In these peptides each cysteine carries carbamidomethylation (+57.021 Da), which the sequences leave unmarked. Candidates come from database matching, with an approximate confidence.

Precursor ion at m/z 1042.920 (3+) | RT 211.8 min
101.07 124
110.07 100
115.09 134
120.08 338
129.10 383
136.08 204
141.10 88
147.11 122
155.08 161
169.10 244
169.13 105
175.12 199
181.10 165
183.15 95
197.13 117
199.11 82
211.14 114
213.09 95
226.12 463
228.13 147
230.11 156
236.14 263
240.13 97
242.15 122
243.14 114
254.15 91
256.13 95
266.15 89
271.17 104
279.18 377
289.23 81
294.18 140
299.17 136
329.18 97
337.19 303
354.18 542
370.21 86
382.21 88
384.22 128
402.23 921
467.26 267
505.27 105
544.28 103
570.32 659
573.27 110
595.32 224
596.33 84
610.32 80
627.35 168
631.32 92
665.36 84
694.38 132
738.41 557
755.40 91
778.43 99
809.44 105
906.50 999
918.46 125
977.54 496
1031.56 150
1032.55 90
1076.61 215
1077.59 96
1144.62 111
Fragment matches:
ion	m/z
y1+	147.11
y4+	402.23
y6+	570.32
y8+	738.41
y9+	809.44
y10+	906.50
y11+	977.54
y12+	1076.61
b4+	299.17
b7+	627.35
b8+	755.40
b9+	918.46
b10+	1031.56
b11+	1144.62
y1-H2O+	129.10
y4-H2O+	384.22
y5-H2O++	228.13
y16-H2O++	778.43
b5-H2O+	382.21
b7-NH3+	610.32
a2+	101.07
a4+	271.17
AP-CO internal	141.10
PG internal	155.08
AP internal	169.10
PT-H2O internal	181.10
LP-CO internal	183.15
PT internal	199.11
LP internal	211.14
PQ internal	226.12
TQ internal	230.11
APA internal	240.13
QL internal	242.15
PGT internal	256.13
PAP internal	266.15
TQV internal	329.18
APAP internal	337.19
PQQ internal	354.18
QQL internal	370.21
LPQQ internal	467.26
PAPAPA internal	505.27
PQQLQ internal	595.32
PTLPQQ internal	665.36
immonium Y	136.08
Top hit: AGGITQVQYILPTLPQQLQVAPAPAPAPGTK isolated at M+1
Chance of being right: 0.90
Modifications: none; Formula: C143H233N37O41; Calculated mass: 3124.7285 Da; Share of listed intensity explained: 78%; Backbone bonds with an ion: 14 of 30; Species: Homo sapiens; Order not fixed by the main ion series: A1-I4, T5-V7, P12-Q19, P24-A25, P26-A27, P28-T30

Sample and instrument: The sample originates from Homo sapiens. Sample conditions: material: peripheral blood mononuclear cells; treatment: inflammatory stimulation; extract: nuclear proteins; method: Q Exactive LC-MS/MS. The peptides result from digestion with trypsin. Ions fragmented via HCD.